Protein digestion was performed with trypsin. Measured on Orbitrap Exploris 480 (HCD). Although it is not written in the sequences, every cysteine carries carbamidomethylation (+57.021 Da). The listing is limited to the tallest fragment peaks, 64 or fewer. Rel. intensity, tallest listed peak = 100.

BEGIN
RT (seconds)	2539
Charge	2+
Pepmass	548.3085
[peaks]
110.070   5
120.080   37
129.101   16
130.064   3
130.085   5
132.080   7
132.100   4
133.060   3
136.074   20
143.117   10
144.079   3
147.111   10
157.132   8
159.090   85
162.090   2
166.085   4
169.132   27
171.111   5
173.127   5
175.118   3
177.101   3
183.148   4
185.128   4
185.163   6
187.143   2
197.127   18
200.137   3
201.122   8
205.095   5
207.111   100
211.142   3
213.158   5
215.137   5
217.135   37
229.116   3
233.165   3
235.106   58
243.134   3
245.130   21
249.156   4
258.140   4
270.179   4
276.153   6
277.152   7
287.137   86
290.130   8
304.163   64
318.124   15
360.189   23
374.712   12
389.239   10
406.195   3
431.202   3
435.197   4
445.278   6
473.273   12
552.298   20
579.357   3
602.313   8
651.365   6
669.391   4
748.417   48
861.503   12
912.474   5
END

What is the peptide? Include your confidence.
SFLPVYLEK [99%]

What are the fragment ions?
120.080 immonium F; 129.101 y1-H2O; 130.085 y1-NH3; 136.074 immonium Y; 147.111 y1; 207.111 a2; 235.106 b2; 258.140 y2-H2O; 276.153 y2; 360.189 int(PVY); 374.712 y6 2+; 389.239 y3; 406.195 int(YLE); 473.273 int(LPVY); 552.298 y4; 602.313 int(PVYLE); 651.365 y5; 748.417 y6; 861.503 y7